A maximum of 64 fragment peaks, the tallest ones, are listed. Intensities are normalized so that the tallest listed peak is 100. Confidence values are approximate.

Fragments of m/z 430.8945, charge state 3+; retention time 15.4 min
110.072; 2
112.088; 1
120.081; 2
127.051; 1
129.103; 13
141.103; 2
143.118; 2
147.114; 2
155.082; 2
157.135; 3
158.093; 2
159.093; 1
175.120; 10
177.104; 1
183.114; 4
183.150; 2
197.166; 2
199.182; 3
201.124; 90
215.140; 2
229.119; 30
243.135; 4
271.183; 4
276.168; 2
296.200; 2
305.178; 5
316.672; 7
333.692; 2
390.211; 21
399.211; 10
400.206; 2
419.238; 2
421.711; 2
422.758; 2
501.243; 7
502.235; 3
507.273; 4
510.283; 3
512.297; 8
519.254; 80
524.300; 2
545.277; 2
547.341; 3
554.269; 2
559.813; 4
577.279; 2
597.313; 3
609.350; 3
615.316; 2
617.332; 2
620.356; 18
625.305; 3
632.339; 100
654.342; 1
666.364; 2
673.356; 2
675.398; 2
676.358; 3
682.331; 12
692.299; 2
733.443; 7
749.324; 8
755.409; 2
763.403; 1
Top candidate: GDARPGAGPLSHR (highly likely, 90%)
Theoretical neutral mass: 1289.6589 Da
Precursor error: +2.2 ppm
Cleavages seen: 9 of 12
Protein match: Uncharacterized conserved protein, DUF1015 family (SAMN02745219_02445, A0A1M6IWM8)
Location: 312-324
Order not shown by the fragments: R4-G6, S11-H12
Marked peaks: 175.120 [y1+] | 399.211 [y3+] | 512.297 [y4+] | 609.350 [y5+] | 305.178 [y5++] | 666.364 [y6+] | 333.692 [y6++] | 524.300 [y10++] | 559.813 [y11++] | 617.332 [y12++] | 554.269 [b6+] | 625.305 [b7+] | 682.331 [b8+] | 158.093 [y1-NH3+] | 597.313 [a7+] | 110.072 [imm H] | 112.088 [imm R-NH3]

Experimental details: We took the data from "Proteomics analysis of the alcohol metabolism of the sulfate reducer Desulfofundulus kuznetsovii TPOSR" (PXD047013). Taxonomy: Desulfofundulus sp. TPOSR. Conditions of this sample: strain: TPOSR (DSM 110707); genome: GCF_011393055.1; material: cells; treatment: lactate (20 mM) as electron donor; time: mid-exponential phase. The proteins had been digested by trypsin. The measurements used Orbitrap Exploris 480 as the mass spectrometer and HCD for fragmentation.